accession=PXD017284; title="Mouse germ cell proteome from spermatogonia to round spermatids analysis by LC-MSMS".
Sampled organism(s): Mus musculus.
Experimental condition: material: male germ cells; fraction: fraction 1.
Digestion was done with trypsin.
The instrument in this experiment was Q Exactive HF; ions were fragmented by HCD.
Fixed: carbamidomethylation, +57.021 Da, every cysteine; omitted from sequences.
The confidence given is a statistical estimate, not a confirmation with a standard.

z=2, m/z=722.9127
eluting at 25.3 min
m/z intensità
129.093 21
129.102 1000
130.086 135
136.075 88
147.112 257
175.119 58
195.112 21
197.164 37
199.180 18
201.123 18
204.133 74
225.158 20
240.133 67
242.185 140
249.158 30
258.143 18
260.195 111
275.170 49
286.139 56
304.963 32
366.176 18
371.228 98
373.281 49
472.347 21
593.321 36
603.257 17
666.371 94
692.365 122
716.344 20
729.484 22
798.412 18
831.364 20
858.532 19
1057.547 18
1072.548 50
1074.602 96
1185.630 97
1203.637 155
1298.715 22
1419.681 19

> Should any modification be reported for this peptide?
No, none.

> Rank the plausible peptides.
LKESEEKEVLLK
ID confidence: 0.99

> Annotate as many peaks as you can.
y1-H2O at 129.102 | y1-NH3 at 130.086 | y1 at 147.112 | b2-NH3 at 225.158 | internal-KE-H2O at 240.133 | b2 at 242.185 | internal-KE at 258.143 | y2 at 260.195 | b3 at 371.228 | y3 at 373.281 | y4 at 472.347 | b10^2 at 593.321 | y11^2 at 666.371 | b6 at 716.344 | y6 at 729.484 | y7 at 858.532 | b9 at 1072.548 | y9 at 1074.602 | b10 at 1185.630 | y10 at 1203.637 | b11 at 1298.715

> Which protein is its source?
Serine/threonine-protein phosphatase 4 regulatory subunit 3A (Ppp4r3a, Q6P2K6), residues 709 to 720.

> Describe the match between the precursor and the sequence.
Computed m/z 722.9165, giving -5.3 ppm error.